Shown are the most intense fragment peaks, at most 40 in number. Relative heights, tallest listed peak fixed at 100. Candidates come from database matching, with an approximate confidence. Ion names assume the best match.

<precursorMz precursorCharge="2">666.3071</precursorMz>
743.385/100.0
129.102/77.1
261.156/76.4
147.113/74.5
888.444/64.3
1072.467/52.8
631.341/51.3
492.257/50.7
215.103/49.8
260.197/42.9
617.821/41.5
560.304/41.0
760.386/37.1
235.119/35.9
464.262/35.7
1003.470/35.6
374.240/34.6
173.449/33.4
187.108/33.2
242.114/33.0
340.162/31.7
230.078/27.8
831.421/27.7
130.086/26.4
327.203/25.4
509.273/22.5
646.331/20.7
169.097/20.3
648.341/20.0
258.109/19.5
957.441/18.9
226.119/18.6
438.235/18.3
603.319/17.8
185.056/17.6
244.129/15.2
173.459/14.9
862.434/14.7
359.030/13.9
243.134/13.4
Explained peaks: 147.113 = y1; 261.156 = y2; 374.240 = y3; 560.304 = y5; 631.341 = y6; 760.386 = y7; 831.421 = y8; 888.444 = y9; 1003.470 = y10; 215.103 = b2; 129.102 = y1-H2O; 130.086 = y1-NH3; 244.129 = y2-NH3; 187.108 = a2; 230.078 = DN internal; 243.134 = EI internal; 258.109 = GAE internal
Putative peptide: VDNN[Deamidated]GAEAGEINK
Probability: 98%
Molecular formula: C53H86N16O24
Monoisotopic mass: 1330.6001 Da
Bond coverage: 10 of 12
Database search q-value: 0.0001
From protein: Fusobacterium outer membrane protein family (HMPREF0397_1154, D5RD69)
Location: 638-650
Taxon: Fusobacterium nucleatum
Measured neutral mass: 1330.600 Da

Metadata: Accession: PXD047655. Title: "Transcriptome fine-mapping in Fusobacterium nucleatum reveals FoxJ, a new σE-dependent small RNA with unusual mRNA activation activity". The specimen is from Fusobacterium nucleatum subsp. nucleatum ATCC 23726. Sample conditions: strain: ATCC 23726; material: cells; genome: NZ_CP028109.1. The peptides come from proteins digested with trypsin. Which instrument and fragmentation? Orbitrap Fusion and HCD.